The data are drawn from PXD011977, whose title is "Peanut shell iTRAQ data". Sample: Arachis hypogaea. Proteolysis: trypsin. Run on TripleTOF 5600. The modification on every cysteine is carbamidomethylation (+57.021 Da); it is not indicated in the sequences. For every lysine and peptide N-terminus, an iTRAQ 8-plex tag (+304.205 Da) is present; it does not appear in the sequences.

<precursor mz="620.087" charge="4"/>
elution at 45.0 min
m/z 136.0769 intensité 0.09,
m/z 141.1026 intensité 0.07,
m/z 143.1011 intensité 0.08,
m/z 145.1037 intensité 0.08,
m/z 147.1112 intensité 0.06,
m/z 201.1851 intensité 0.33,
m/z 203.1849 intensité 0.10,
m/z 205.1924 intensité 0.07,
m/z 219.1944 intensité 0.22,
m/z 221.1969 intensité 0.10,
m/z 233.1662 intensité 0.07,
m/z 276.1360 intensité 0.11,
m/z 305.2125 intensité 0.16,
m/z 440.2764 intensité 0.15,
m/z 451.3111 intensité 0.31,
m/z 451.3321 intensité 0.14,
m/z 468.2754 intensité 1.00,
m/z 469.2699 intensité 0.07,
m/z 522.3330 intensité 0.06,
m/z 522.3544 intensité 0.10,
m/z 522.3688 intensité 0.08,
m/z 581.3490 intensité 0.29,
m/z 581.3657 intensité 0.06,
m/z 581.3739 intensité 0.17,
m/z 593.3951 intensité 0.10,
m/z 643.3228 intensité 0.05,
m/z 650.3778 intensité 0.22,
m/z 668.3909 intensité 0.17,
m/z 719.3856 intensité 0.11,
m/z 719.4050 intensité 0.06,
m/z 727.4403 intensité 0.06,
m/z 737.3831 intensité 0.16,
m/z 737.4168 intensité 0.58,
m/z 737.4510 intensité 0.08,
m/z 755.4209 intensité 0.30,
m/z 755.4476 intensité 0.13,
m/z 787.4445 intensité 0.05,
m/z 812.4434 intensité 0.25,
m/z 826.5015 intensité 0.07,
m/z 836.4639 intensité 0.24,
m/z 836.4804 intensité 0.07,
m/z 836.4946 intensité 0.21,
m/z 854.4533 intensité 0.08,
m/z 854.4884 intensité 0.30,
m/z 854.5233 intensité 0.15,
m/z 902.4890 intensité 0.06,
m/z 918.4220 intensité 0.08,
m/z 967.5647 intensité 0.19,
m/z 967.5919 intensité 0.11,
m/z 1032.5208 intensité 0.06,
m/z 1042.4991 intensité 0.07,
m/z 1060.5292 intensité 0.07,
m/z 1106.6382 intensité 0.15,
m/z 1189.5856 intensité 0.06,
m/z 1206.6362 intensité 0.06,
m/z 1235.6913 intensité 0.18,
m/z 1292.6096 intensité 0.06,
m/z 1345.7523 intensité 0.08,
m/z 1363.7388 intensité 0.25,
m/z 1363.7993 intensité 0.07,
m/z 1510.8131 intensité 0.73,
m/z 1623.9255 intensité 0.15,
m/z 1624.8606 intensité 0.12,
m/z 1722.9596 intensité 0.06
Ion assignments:
451.3111	y1
522.3544	y2
593.3951	y3
1106.6382	y7
1235.6913	y8
1363.7388	y9
1510.8131	y10
1623.9255	y11
812.4434	y11++
1722.9596	y12
468.2754	b1
581.3657	b2
668.3909	b3
755.4209	b4
854.4884	b5
967.5647	b6
1345.7523	y9-H2O
650.3778	b3-H2O
737.4168	b4-H2O
836.4804	b5-H2O
440.2764	a1
276.1360	int. FQ
136.0769	imm Y
305.2125	cleaved tag
Candidates:
  YLSSVLFQELRDEAAK 0.99
PTMs: only the fixed ones
Bonds covered: 12 of 15
Precursor neutral mass: 2476.319 Da